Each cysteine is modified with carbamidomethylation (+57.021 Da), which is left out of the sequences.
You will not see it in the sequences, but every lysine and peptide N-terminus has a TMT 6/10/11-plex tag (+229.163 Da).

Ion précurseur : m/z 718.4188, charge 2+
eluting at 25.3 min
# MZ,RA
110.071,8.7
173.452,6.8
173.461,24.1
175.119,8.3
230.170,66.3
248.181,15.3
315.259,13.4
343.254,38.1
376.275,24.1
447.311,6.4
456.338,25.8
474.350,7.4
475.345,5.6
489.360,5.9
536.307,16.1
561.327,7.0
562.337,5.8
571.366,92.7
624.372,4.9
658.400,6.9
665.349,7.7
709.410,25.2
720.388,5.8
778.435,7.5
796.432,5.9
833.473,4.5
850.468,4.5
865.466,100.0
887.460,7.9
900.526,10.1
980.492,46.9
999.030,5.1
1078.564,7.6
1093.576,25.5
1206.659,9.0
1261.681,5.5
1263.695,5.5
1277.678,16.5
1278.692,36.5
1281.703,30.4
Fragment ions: 376.275 y1, 536.307 y2, 665.349 y3, 778.435 y4, 865.466 y5, 980.492 y6, 1093.576 y7, 343.254 b1, 456.338 b2, 571.366 b3, 658.400 b4, 900.526 b6, 315.259 a1, 709.410 precursor-H2O 2+, 230.170 cleaved tag
Proposed peptide: LLN[Deamidated]SLECK (high, 99%)
Elemental formula: C57[13C]8H112N12[15N]2O19S | Matched intensity: 67% | Bonds covered: 7 of 7 | Protein's organism: Homo sapiens | Neutral mass: 1434.823 Da | Residues whose order the peaks leave open: none

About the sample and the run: The sample was prepared from Homo sapiens. Experimental condition: material: sperm from semen; clinical group: normal. The digest was prepared with trypsin. Which instrument and fragmentation? Orbitrap Fusion and HCD.